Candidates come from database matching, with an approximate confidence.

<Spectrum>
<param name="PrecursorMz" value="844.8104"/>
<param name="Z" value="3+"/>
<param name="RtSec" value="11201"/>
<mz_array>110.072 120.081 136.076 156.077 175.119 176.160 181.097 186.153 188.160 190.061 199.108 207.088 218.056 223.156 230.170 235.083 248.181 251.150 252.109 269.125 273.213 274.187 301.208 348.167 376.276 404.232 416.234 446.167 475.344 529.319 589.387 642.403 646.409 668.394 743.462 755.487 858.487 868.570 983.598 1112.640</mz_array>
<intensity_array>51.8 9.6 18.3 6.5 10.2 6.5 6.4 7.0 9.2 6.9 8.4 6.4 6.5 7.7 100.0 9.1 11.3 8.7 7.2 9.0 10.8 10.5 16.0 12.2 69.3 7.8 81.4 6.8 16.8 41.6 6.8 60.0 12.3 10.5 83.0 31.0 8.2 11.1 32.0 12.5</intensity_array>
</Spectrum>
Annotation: 376.276 [y1 +K[+229.1629]], 475.344 [y2 +V], 589.387 [y3 +N], 646.409 [y4 +G], 743.462 [y5 +P], 858.487 [y6 +D], 301.208 [b1 +[+229.1629]-A], 416.234 [b2 +D], 529.319 [b3 +I], 642.403 [b4 +L], 755.487 [b5 +L], 868.570 [b6 +L], 983.598 [b7 +D], 1112.640 [b8 +E], 273.213 [a1], 181.097 [int PT-H2O], 199.108 [int PT], 223.156 [int HL-CO], 251.150 [int HL], 252.109 [int NH], 269.125 [int PGN], 110.072 [imm(H)], 230.170 [cleaved tag]
What it could be:
- [+229.1629]-ADILLLDEPTNHLDPGNVK[+229.1629] | 99%
PTMs: a TMT 6/10/11-plex tag on the N-terminus and a TMT 6/10/11-plex tag on K19
Molecular formula: C107[13C]8H188N26[15N]2O35
Precursor mass error: +3.7 ppm
Matched intensity: 82%
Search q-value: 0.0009
Neutral mass: 2531.409 Da

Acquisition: The material is from Emiliania huxleyi. The protease used was trypsin. The mass spectrometer used was Q Exactive HF, with HCD as the fragmentation method.